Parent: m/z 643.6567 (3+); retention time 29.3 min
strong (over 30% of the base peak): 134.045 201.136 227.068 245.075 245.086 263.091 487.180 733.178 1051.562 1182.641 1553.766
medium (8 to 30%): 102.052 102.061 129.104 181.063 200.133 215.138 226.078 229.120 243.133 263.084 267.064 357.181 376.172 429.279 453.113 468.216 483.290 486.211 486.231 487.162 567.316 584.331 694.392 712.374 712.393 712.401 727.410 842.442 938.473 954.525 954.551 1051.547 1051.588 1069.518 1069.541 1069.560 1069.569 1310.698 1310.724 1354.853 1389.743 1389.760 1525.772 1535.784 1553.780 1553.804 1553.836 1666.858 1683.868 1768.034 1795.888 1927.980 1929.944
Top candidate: QVKIDQIEDLQDQLED
How sure: 99%
Runners-up: none
Mods: none
Molecular formula: C81H133N21O33
Error: +5.6 ppm
Intensity explained: 37%
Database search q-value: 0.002
From protein: Charged multivesicular body protein 5 (CHMP5, Q9NZZ3)
Protein positions: 122-137
Ions assigned: immonium E at 102.052, y1 at 134.045, y2-H2O at 245.075, y2 at 263.084, internal IDQ at 357.181, y3 at 376.172, y4-H2O at 486.211, b5-NH3 at 567.316, b5 at 584.331, b6-H2O at 694.392, b6 at 712.401, b8 at 954.525, b9-H2O at 1051.547, b9 at 1069.560, b10 at 1182.641, b11 at 1310.698, a13 at 1525.772, b13-H2O at 1535.784, b13 at 1553.780, b14 at 1666.858, b15 at 1795.888

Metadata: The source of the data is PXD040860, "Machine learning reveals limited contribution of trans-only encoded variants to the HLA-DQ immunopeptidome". Biological source: Homo sapiens. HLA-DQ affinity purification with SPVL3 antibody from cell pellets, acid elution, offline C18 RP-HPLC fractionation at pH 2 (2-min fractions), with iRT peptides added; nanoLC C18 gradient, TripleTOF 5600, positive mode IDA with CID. The sample: run type: fraction series; strain: IHW09063; material: HLA-homozygous B lymphoblastoid cells; medium: RPMI with 15% fetal bovine serum and sodium pyruvate; extract: HLA-DQ-bound peptides (SPVL3 antibody affinity eluate); fraction: RP-HPLC fraction 22. The experiment did not involve protease digestion of the sample. MS instrument: TripleTOF 5600.